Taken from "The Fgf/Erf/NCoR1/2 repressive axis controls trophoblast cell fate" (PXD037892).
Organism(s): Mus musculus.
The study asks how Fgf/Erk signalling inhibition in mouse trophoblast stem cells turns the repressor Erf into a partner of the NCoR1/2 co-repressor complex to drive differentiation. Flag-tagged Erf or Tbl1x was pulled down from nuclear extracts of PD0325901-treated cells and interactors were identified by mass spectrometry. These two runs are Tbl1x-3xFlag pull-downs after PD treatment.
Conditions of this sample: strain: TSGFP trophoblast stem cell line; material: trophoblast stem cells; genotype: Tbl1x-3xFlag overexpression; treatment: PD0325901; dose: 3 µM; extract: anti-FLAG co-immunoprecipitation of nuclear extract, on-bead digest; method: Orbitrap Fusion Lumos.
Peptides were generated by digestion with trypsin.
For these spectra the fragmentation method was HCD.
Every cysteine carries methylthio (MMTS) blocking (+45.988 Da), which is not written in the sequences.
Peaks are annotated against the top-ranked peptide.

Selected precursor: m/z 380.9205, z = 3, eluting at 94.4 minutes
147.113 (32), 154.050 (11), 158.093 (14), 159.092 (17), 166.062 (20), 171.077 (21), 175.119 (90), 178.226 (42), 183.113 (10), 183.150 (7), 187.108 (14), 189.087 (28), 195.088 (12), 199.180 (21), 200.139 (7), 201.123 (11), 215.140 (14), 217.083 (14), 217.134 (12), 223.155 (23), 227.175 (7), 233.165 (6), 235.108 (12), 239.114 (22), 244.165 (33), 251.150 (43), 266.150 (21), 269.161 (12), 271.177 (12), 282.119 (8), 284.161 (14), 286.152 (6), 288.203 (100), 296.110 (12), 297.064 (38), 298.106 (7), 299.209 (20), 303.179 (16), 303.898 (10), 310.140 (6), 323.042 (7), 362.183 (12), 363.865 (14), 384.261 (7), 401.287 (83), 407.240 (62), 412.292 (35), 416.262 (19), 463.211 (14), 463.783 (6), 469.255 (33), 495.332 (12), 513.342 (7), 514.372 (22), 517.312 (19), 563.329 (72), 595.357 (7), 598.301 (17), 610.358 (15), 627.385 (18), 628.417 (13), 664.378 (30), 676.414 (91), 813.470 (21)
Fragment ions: y(1) = 175.119 | y(2) = 288.203 | y(3) = 401.287 | y(4) = 514.372 | y(5) = 628.417 | b(2) = 200.139 | b(3) = 299.209 | b(4) = 412.292 | b(5) = 513.342 | b(6) = 627.385 | y(1)-NH3 = 158.093 | y(2)-NH3 = 271.177 | y(3)-NH3 = 384.261 | b(2)-NH3 = 183.113 | b(5)-H2O = 495.332 | b(6)-NH3 = 610.358
Possible identities:
- KAVLTNILLR 99%
Modified residues: none
Mass error: +0.6 ppm
Explained intensity: 32%
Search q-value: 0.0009
Protein: Actin filament-associated protein 1 (Afap1, Q80YS6)
Protein positions: 28-37
Organism: Mus musculus
Precursor neutral mass: 1139.740 Da
Stretches of unproven order: K1-A2